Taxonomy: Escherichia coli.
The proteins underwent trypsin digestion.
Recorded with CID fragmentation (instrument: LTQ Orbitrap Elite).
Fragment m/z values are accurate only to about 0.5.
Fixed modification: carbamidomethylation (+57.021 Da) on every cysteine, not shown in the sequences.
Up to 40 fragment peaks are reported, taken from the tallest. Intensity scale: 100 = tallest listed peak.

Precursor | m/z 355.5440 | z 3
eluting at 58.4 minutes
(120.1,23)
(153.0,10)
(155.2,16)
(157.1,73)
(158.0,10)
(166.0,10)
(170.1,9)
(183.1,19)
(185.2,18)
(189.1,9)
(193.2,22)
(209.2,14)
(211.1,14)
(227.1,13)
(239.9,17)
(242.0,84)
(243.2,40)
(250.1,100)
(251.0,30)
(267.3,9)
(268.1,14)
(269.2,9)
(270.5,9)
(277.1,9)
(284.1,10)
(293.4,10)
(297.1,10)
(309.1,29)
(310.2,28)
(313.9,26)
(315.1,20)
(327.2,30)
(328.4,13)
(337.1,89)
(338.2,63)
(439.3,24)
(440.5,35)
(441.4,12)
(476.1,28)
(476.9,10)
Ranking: {"(-17.03)-QVVVGLPDVR": "strong, 90%"}
PTMs: cyclisation to pyroglutamate on the N-terminus
Theoretical neutral mass: 1063.6026 Da
Bond coverage: 1 of 9
Taxon: Escherichia coli
Residues whose order the peaks leave open: Q1-V2, V3-R10
Ions assigned:
* 157.1 = y1-H2O
* 183.1 = a2
* 211.1 = b2